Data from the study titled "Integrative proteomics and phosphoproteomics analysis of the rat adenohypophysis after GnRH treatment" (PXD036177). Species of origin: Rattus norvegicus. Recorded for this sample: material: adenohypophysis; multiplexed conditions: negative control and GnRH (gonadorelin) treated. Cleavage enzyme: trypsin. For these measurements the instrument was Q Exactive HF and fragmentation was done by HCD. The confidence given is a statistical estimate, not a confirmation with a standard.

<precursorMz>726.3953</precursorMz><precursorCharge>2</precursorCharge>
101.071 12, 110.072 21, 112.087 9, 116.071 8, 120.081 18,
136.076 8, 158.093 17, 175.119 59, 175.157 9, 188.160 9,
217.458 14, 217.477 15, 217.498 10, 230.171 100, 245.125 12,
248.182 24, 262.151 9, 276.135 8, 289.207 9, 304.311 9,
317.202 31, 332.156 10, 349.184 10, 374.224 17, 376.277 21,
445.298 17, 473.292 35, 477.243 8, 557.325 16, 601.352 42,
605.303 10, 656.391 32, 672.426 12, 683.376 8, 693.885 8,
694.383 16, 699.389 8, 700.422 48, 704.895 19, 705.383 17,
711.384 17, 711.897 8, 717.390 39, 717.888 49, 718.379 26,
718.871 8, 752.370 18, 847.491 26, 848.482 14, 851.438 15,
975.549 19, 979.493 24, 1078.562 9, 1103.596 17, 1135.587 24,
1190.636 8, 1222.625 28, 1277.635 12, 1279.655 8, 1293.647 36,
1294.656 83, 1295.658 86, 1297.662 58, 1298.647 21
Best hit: (tmt)-SGVQVFQQSSR [high]
Theoretical neutral mass: 1450.7731 Da
Precursor mass error: +2.0 ppm
Intensity explained: 52%
Bond coverage: 10 of 10
Taxon: Rattus norvegicus
Order taken from the database: none
Fragment matches:
175.119,y1
262.151,y2
349.184,y3
477.243,y4
605.303,y5
752.370,y6
851.438,y7
979.493,y8
1078.562,y9
1135.587,y10
317.202,b1
374.224,b2
473.292,b3
601.352,b4
700.422,b5
847.491,b6
975.549,b7
1103.596,b8
1190.636,b9
158.093,y1-NH3
245.125,y2-NH3
332.156,y3-NH3
289.207,a1
445.298,a3
672.426,a5
717.390,p-H2O++
717.888,p-NH3++
276.135,int. FQ
101.071,Q immonium
112.087,R-NH3 immonium
120.081,F immonium
230.171,whole tag